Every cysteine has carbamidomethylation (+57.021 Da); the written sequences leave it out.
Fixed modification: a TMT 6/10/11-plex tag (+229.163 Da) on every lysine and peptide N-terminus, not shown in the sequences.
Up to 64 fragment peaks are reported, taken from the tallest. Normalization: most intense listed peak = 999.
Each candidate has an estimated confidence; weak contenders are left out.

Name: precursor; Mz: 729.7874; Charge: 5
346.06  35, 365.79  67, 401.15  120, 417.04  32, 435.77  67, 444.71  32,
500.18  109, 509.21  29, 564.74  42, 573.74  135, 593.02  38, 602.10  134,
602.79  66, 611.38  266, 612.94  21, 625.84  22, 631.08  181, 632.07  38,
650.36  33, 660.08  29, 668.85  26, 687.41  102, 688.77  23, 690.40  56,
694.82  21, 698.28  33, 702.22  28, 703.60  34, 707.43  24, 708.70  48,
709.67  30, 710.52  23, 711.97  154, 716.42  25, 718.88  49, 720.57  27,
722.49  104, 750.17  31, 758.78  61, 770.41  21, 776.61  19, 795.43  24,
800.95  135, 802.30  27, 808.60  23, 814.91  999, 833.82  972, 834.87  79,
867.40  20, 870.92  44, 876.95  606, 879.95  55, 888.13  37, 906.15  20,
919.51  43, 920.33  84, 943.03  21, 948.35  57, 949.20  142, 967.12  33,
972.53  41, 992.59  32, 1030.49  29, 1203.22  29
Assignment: TQTAVASEEGPATLPEAEALLAQHAALRGEVER [strong]
Calculated monoisotopic mass: 3643.9009 Da
Source protein: Spectrin beta chain (Sptbn2, Q68FG2)
Protein positions: 1084-1116
Neutral mass: 3643.901 Da
Order taken from the database: T1-A6, S7-E8, P11-L14, P15-R33
Fragment annotation:
y23(3+)	814.91
y24(3+)	833.82
y25(3+)	876.95
y27(3+)	949.20
b9(2+)	573.74
b6(2+)	401.15
y19(3+)	687.41

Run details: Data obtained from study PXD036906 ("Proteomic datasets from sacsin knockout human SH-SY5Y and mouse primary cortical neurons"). Species of origin: Mus musculus. Enzymatic digestion was performed using trypsin. Fragmentation mode: CID. MS2 resolution: low (0.5 m/z tolerance).